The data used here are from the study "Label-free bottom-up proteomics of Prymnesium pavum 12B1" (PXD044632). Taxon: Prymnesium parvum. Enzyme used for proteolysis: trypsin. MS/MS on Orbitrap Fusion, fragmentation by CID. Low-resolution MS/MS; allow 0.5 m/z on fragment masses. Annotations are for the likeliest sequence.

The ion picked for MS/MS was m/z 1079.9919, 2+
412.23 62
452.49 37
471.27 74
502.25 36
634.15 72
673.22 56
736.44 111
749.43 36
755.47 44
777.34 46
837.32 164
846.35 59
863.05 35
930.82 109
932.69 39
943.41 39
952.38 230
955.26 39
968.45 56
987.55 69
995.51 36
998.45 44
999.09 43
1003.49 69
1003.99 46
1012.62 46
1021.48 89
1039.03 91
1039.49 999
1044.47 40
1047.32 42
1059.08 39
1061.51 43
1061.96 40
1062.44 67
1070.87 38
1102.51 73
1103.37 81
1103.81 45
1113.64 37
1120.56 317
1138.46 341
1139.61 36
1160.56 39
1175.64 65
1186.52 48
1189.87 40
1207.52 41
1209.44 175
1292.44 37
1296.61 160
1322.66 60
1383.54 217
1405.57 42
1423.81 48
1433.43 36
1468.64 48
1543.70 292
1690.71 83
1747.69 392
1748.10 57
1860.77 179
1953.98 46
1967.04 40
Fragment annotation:
- 412.23: b4
- 471.27: y4-18
- 736.44: y6
- 837.32: y7
- 846.35: b8-17
- 930.82: y17(2+)
- 952.38: y8
- 987.55: y18(2+)
- 1003.49: b10-18
- 1021.48: b10
- 1039.49: y9
- 1070.87: parent-18(2+)
- 1102.51: b11-18
- 1103.37: b11-17
- 1120.56: b11
- 1138.46: y10
- 1139.61: y10 13C
- 1207.52: b12
- 1209.44: y11
- 1296.61: y12
- 1322.66: b13
- 1383.54: y13
- 1405.57: b14-18
- 1543.70: y14
- 1690.71: y15
- 1747.69: y16
- 1860.77: y17
Call: NALIGFC(+57.02)SSAVSDTC(+57.02)SNSLR
Est. probability: 0.99
Other candidates: nothing close
Chemical formula: C87H143N27O33S2 | Calculated monoisotopic mass: 2157.9783 Da | Explained intensity: 73% | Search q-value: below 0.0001 | Observed mass: 2157.969 Da | Residues whose order the peaks leave open: N1-A2, C15-R20